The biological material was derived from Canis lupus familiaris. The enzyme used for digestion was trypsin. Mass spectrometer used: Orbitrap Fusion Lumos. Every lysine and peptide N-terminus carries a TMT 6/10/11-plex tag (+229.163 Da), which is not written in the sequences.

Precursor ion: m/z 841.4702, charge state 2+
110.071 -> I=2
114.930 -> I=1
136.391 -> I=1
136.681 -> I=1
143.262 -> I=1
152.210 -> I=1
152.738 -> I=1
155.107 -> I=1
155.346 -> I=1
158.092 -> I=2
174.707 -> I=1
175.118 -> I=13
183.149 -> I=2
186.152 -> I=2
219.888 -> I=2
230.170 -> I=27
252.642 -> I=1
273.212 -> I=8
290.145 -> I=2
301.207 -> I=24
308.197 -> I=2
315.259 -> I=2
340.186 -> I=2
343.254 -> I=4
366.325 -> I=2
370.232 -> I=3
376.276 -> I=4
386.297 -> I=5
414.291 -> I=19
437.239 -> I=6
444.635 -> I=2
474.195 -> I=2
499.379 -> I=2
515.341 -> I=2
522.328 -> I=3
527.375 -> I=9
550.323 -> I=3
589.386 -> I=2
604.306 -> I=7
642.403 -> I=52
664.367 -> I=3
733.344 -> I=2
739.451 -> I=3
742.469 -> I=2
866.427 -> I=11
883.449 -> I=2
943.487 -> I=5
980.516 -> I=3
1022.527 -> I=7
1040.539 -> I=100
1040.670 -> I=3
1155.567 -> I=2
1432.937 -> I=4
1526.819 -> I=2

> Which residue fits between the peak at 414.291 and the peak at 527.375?
Peak-to-peak difference 113.084; matches leucine or isoleucine (L/I), residue mass 113.084.

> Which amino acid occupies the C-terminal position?
R (arginine).

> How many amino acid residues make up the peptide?
The peptide has 13 residues.

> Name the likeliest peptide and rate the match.
ALLDPPLELNSDR, probability 99%

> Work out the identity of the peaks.
158.092,y1-17
175.118,y1
230.170,whole tag
273.212,a1
290.145,y2
301.207,b1
308.197,internal-PPL
340.186,internal-PLE
386.297,a2
414.291,b2
437.239,internal-PPLE
474.195,y4-17
499.379,a3
527.375,b3
550.323,internal-PPLEL
604.306,y5
642.403,b4
664.367,internal-PPLELN
733.344,y6
739.451,b5
943.487,y8
1022.527,y9-18
1040.539,y9
1155.567,y10

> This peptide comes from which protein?
SH3 domain-binding protein 4 (A0A8C0SU81), residues 357 to 369; it is shared, with other genes numbering 1.